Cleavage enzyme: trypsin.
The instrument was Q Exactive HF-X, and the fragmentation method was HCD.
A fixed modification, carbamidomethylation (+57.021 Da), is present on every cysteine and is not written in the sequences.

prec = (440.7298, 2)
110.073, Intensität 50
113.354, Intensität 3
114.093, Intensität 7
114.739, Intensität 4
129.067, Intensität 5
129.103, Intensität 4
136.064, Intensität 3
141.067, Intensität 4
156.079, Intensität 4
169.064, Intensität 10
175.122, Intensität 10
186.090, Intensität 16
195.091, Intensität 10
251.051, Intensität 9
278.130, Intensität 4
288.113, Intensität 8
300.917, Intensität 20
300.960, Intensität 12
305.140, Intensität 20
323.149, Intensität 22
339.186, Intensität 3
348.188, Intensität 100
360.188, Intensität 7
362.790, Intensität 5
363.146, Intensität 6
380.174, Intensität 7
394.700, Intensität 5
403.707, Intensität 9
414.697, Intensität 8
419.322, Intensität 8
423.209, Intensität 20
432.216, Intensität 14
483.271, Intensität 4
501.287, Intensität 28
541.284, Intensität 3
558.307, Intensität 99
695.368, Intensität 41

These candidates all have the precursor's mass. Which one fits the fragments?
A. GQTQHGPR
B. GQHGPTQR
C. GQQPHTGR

Candidate B: GQHGPTQR.

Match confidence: secure, 98%
Ion assignments:
y1	175.12
y4	501.29
y5	558.31
y6	695.37
y6^2	348.19
b2	186.09
b3	323.15
b4	380.17
y4-H2O	483.27
y5-NH3	541.28
y6-H2O^2	339.19
y7-NH3^2	403.71
b2-NH3	169.06
b3-H2O	305.14
b4-NH3	363.15
prec-NH3^2	432.22
int. HG	195.09
imm H	110.07